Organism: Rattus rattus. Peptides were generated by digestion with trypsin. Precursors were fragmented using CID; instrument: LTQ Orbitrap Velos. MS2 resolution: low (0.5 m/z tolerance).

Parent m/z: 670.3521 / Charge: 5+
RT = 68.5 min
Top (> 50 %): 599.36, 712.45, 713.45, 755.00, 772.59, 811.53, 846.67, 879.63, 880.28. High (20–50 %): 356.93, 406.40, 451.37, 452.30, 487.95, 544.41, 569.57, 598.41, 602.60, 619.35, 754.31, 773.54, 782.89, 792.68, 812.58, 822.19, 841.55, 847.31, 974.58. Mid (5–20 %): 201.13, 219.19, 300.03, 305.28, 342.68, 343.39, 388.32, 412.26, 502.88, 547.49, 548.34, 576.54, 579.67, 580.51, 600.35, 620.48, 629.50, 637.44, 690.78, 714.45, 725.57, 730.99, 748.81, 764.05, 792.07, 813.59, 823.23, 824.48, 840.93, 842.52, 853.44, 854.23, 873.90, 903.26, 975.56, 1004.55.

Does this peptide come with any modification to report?
Yes, it has an iTRAQ 8-plex tag on the N-terminus, oxidation on M1, an iTRAQ 8-plex tag on K9, oxidation on M18 and an iTRAQ 8-plex tag on K19.

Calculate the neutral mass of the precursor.
Taking the proton mass 1.00728 off the m/z and then multiplying by 5 gives 3346.724 Da.

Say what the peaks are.
- 451.37: y(1)
- 502.88: y(5)^2
- 576.54: y(6)^2
- 598.41: y(2)
- 599.36: b(2)
- 600.35: b(2) iso1
- 712.45: b(3)
- 713.45: y(3)
- 714.45: y(3) iso1
- 772.59: y(9)^2
- 811.53: b(4)
- 812.58: b(4) iso1
- 822.19: y(10)^2
- 841.55: y(4)
- 842.52: y(4) iso1
- 846.67: y(15)^3
- 853.44: b(9)^2
- 879.63: y(16)^3
- 903.26: b(10)^2
- 974.58: b(5)
- 975.56: b(5) iso1
- 1004.55: y(5)

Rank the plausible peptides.
(itraq8)-M(ox)FIVYLADK(itraq8)VYDNFYQDM(ox)K(itraq8)
Probability correct: 0.99

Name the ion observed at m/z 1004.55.
The ion y(5) gives the peak at m/z 1004.55; it corresponds to the last 5 residues (YQDMK), charge 1+.

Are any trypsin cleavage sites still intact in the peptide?
1 skipped, after K9.

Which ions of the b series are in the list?
b2, b3, b4, b5, b9 and b10.